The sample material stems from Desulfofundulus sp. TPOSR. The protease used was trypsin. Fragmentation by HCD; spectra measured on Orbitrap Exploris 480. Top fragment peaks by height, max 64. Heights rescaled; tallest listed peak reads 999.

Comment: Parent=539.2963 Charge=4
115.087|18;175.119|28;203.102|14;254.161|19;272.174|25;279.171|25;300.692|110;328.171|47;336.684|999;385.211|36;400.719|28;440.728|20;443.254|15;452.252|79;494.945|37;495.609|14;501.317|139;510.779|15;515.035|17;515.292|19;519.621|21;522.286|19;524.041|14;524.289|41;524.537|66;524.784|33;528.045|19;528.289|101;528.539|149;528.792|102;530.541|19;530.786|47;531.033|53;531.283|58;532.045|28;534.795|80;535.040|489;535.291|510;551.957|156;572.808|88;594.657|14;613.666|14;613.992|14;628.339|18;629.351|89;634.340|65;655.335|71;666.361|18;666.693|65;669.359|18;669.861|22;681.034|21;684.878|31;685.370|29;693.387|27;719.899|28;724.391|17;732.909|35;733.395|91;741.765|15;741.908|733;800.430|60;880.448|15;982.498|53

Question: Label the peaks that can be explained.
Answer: 175.12 y1 +R; 272.17 y2 +P; 501.32 y4 +KT; 800.43 y7 +PSD; 400.72 y7++; 522.29 y9++ +SR; 572.81 y10++ +T; 629.35 y11++ +L; 693.39 y12++ +Q; 741.91 y13++ +P; 494.95 y13+++; 634.34 y16+++ +FRD; 515.04 y17++++ +R; 254.16 b2 +PR; 279.17 b4++ +FR; 336.68 b5++ +D; 385.21 b6++ +P; 452.25 b11+++; 551.96 b14+++ +PSD; 594.66 b15+++ +K; 628.34 b16+++ +T; 685.37 y6-H2O; 732.91 y13-H2O++; 733.40 y13-NH3++; 655.34 b5-NH3; 328.17 b5-NH3++; 880.45 b7-NH3; 440.73 b7-NH3++; 669.36 b11-NH3++; 534.80 prec-H2O++++; 535.04 prec-NH3++++; 535.29 prec-NH3++++ iso1; 669.86 b11-NH3++ iso1

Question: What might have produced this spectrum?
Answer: PRFRDPQLTSRPSDKTPR (near certain)